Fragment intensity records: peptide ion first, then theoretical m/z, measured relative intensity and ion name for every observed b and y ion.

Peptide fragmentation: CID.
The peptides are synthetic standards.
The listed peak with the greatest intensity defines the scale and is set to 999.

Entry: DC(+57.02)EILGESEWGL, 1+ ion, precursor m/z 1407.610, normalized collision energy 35
-----
(518.192 30) "b(4)"
(591.277 10) "y(5)"
(631.276 60) "b(5)"
(688.297 30) "b(6)"
(720.320 20) "y(6)"
(777.341 120) "y(7)"
(817.340 300) "b(7)"
(890.425 170) "y(8)"
(904.372 80) "b(8)"
(1003.509 90) "y(9)"
(1033.414 250) "b(9)"
(1132.552 30) "y(10)"
(1219.494 999) "b(10)"
(1276.515 360) "b(11)"
(1292.583 10) "y(11)"
-----

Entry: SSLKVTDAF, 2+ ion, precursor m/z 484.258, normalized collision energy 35
-----
(166.086 400) "y(1)"
(175.071 140) "b(2)"
(237.123 90) "y(2)"
(258.163 10) "b(5)(2+)"
(288.155 70) "b(3)"
(308.687 20) "b(6)(2+)"
(340.684 20) "y(6)(2+)"
(352.150 140) "y(3)"
(366.200 10) "b(7)(2+)"
(397.226 60) "y(7)(2+)"
(401.719 200) "b(8)(2+)"
(416.250 80) "b(4)"
(440.742 30) "y(8)(2+)"
(453.198 120) "y(4)"
(515.319 120) "b(5)"
(552.266 130) "y(5)"
(616.366 260) "b(6)"
(680.361 130) "y(6)"
(731.393 130) "b(7)"
(793.445 170) "y(7)"
(802.430 999) "b(8)"
-----

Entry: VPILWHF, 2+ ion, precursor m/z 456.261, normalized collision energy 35
-----
(166.086 40) "y(1)"
(197.128 50) "b(2)"
(303.145 20) "y(2)"
(310.213 30) "b(3)"
(358.200 40) "y(5)(2+)"
(373.721 80) "b(6)(2+)"
(406.726 999) "y(6)(2+)"
(423.297 40) "b(4)"
(489.224 70) "y(3)"
(602.309 100) "y(4)"
(609.376 10) "b(5)"
(715.393 160) "y(5)"
(746.435 40) "b(6)"
(812.445 90) "y(6)"
-----

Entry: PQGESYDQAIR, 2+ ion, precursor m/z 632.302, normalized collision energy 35
-----
(226.119 190) "b(2)"
(283.140 50) "b(3)"
(288.203 30) "y(2)"
(359.240 50) "y(3)"
(412.183 120) "b(4)"
(487.299 300) "y(4)"
(499.215 30) "b(5)"
(583.775 80) "y(10)(2+)"
(602.326 140) "y(5)"
(662.278 20) "b(6)"
(765.389 130) "y(6)"
(777.305 210) "b(7)"
(852.421 380) "y(7)"
(905.364 10) "b(8)"
(976.401 20) "b(9)"
(981.464 80) "y(8)"
(1038.485 999) "y(9)"
(1089.485 50) "b(10)"
(1166.544 60) "y(10)"
-----

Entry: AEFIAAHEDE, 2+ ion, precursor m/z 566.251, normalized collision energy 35
-----
(201.087 230) "b(2)"
(263.087 60) "y(2)"
(348.155 420) "b(3)"
(392.130 50) "y(3)"
(435.211 30) "b(8)(2+)"
(461.239 300) "b(4)"
(466.211 480) "y(8)(2+)"
(492.725 290) "b(9)(2+)"
(529.189 310) "y(4)"
(530.733 100) "y(9)(2+)"
(532.277 280) "b(5)"
(600.226 460) "y(5)"
(603.314 200) "b(6)"
(671.263 999) "y(6)"
(740.373 100) "b(7)"
(784.347 569) "y(7)"
(869.415 110) "b(8)"
(931.416 919) "y(8)"
(984.442 430) "b(9)"
-----

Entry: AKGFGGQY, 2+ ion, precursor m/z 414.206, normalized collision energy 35
-----
(182.081 549) "y(1)"
(200.139 220) "b(2)"
(310.140 90) "y(2)"
(323.669 70) "b(7)(2+)"
(367.161 50) "y(3)"
(378.687 20) "y(7)(2+)"
(404.229 340) "b(4)"
(424.183 110) "y(4)"
(461.251 90) "b(5)"
(518.272 70) "b(6)"
(571.251 30) "y(5)"
(628.273 390) "y(6)"
(646.331 999) "b(7)"
(756.367 30) "y(7)"
-----

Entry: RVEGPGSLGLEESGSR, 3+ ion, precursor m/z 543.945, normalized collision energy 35
-----
(175.119 20) "y(1)"
(256.177 10) "b(2)"
(262.151 90) "y(2)"
(319.172 430) "y(3)"
(332.648 40) "y(6)(2+)"
(342.177 30) "b(7)(2+)"
(385.219 60) "b(3)"
(389.190 70) "y(7)(2+)"
(398.719 70) "b(8)(2+)"
(406.204 320) "y(4)"
(417.701 130) "y(8)(2+)"
(427.230 260) "b(9)(2+)"
(442.241 20) "b(4)"
(474.243 40) "y(9)(2+)"
(483.772 599) "b(10)(2+)"
(517.759 60) "y(10)(2+)"
(535.247 460) "y(5)"
(548.293 40) "b(11)(2+)"
(596.315 30) "b(6)"
(612.815 330) "b(12)(2+)"
(623.307 20) "y(13)(2+)"
(656.331 999) "b(13)(2+)"
(664.290 579) "y(6)"
(683.347 120) "b(7)"
(684.841 160) "b(14)(2+)"
(728.357 110) "b(15)(2+)"
(777.374 110) "y(7)"
(796.431 160) "b(8)"
(834.395 270) "y(8)"
(853.453 190) "b(9)"
(966.537 70) "b(10)"
-----

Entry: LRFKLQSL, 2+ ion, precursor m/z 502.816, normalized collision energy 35
-----
(219.134 160) "y(2)"
(270.192 150) "b(2)"
(294.689 20) "y(5)(2+)"
(347.193 50) "y(3)"
(393.753 140) "b(6)(2+)"
(417.261 90) "b(3)"
(437.269 270) "b(7)(2+)"
(446.274 999) "y(7)(2+)"
(460.277 40) "y(4)"
(545.356 360) "b(4)"
(588.372 30) "y(5)"
(658.440 340) "b(5)"
(735.440 140) "y(6)"
(786.498 340) "b(6)"
(873.531 20) "b(7)"
(891.541 20) "y(7)"
-----

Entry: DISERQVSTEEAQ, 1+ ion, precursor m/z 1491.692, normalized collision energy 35
-----
(601.294 30) "b(5)"
(729.353 20) "b(6)"
(828.421 20) "b(7)"
(915.453 10) "b(8)"
(1016.501 10) "b(9)"
(1047.506 260) "y(9)"
(1145.543 240) "b(10)"
(1176.549 20) "y(10)"
(1263.581 40) "y(11)"
(1274.586 390) "b(11)"
(1345.623 190) "b(12)"
(1376.665 999) "y(12)"
-----

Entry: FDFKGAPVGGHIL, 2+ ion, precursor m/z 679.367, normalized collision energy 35
-----
(245.186 10) "y(2)"
(263.103 40) "b(2)"
(382.245 40) "y(3)"
(410.171 50) "b(3)"
(439.266 20) "y(4)"
(460.237 10) "b(9)(2+)"
(474.785 80) "y(10)(2+)"
(496.288 100) "y(5)"
(538.266 50) "b(4)"
(548.319 809) "y(11)(2+)"
(557.277 999) "b(11)(2+)"
(595.287 50) "b(5)"
(605.833 80) "y(12)(2+)"
(613.819 859) "b(12)(2+)"
(666.325 160) "b(6)"
(692.409 390) "y(7)"
(763.377 60) "b(7)"
(820.468 420) "y(9)"
(862.446 120) "b(8)"
(919.467 30) "b(9)"
(948.562 60) "y(10)"
(976.489 80) "b(10)"
(1095.631 30) "y(11)"
(1113.548 80) "b(11)"
-----

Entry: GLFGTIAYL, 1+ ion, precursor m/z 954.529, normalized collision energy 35
-----
(476.250 18) "b(5)"
(479.286 35) "y(4)"
(589.334 193) "b(6)"
(660.372 298) "b(7)"
(784.424 105) "y(7)"
(823.435 999) "b(8)"
-----

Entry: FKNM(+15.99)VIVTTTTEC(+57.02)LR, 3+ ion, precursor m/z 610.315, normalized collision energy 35
-----
(424.739 200) "b(7)(2+)"
(440.713 799) "y(7)(2+)"
(448.234 200) "y(3)"
(475.262 200) "b(8)(2+)"
(491.237 200) "y(8)(2+)"
(525.786 400) "b(9)(2+)"
(540.771 200) "y(9)(2+)"
(576.310 300) "b(10)(2+)"
(577.276 999) "y(4)"
(597.313 100) "y(10)(2+)"
(626.834 200) "b(11)(2+)"
(678.324 799) "y(5)"
(691.355 300) "b(12)(2+)"
(749.401 200) "b(6)"
(779.372 599) "y(6)"
(827.913 300) "b(14)(2+)"
(848.470 200) "b(7)"
(880.419 300) "y(7)"
(949.518 100) "b(8)"
(981.467 200) "y(8)"
-----

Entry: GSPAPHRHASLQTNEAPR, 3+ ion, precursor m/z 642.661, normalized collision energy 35
-----
(242.114 20) "b(3)"
(272.172 50) "y(2)"
(274.135 20) "b(6)(2+)"
(293.651 20) "y(5)(2+)"
(313.151 60) "b(4)"
(343.209 130) "y(3)"
(344.175 20) "y(6)(2+)"
(408.204 20) "y(7)(2+)"
(420.715 20) "b(8)(2+)"
(456.233 150) "b(9)(2+)"
(472.251 30) "y(4)"
(499.749 110) "b(10)(2+)"
(508.262 40) "y(9)(2+)"
(543.781 40) "y(10)(2+)"
(547.262 200) "b(6)"
(556.291 260) "b(11)(2+)"
(586.294 160) "y(5)"
(612.310 130) "y(11)(2+)"
(620.321 240) "b(12)(2+)"
(670.845 50) "b(13)(2+)"
(687.342 200) "y(6)"
(690.361 90) "y(12)(2+)"
(703.363 40) "b(7)"
(727.866 30) "b(14)(2+)"
(758.890 100) "y(13)(2+)"
(792.387 130) "b(15)(2+)"
(807.416 999) "y(14)(2+)"
(815.401 170) "y(7)"
(827.906 90) "b(16)(2+)"
(840.422 30) "b(8)"
(842.935 150) "y(15)(2+)"
(876.432 60) "b(17)(2+)"
(891.461 110) "y(16)(2+)"
(911.459 20) "b(9)"
(928.485 70) "y(8)"
(1015.517 140) "y(9)"
(1086.554 40) "y(10)"
(1111.576 30) "b(11)"
-----

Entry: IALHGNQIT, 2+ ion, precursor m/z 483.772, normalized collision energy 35
-----
(185.128 11) "b(2)"
(233.150 53) "y(2)"
(367.701 393) "b(7)(2+)"
(424.243 999) "b(8)(2+)"
(435.271 32) "b(4)"
(475.251 191) "y(4)"
(606.336 21) "b(6)"
(669.331 11) "y(6)"
(734.394 510) "b(7)"
(782.416 32) "y(7)"
(847.478 202) "b(8)"
-----